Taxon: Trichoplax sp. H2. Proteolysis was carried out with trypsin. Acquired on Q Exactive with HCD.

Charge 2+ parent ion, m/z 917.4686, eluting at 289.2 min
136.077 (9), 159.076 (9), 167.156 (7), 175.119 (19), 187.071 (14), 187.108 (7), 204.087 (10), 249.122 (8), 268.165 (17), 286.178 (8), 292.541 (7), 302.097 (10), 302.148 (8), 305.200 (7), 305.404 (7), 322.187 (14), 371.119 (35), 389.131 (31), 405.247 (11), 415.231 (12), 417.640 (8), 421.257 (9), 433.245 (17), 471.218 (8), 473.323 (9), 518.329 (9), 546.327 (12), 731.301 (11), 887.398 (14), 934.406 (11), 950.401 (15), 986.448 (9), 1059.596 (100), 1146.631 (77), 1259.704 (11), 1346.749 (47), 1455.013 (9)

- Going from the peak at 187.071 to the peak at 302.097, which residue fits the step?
  Here the gap is 115.026, a match for aspartate (D) with its residue mass of 115.027.

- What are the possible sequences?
  DADSVSLSPQQTLAVFR [0.99]

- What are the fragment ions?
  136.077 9 n/a
159.076 9 a(2)
167.156 7 n/a
175.119 19 y(1)
187.071 14 b(2)
187.108 7 int SV
204.087 10 n/a
249.122 8 n/a
268.165 17 int TLA-H2O
286.178 8 int TLA
292.541 7 n/a
302.097 10 b(3)
302.148 8 n/a
305.200 7 n/a
305.404 7 n/a
322.187 14 y(2)
371.119 35 b(4)-H2O
389.131 31 b(4)
405.247 11 n/a
415.231 12 n/a
417.640 8 n/a
421.257 9 y(3)
433.245 17 n/a
471.218 8 n/a
473.323 9 n/a
518.329 9 n/a
546.327 12 n/a
731.301 11 n/a
887.398 14 n/a
934.406 11 n/a
950.401 15 n/a
986.448 9 n/a
1059.596 100 y(9)
1146.631 77 y(10)
1259.704 11 y(11)
1346.749 47 y(12)
1455.013 9 n/a

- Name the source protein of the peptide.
  CNNM transmembrane domain-containing protein (TRIADDRAFT_1604, B3SBX0, Trichoplax adhaerens), residues 358 to 374.

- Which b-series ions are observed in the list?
  b2, b3 and b4.

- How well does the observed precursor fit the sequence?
  Using the theoretical m/z of 917.4707, one obtains an error of -2.3 ppm.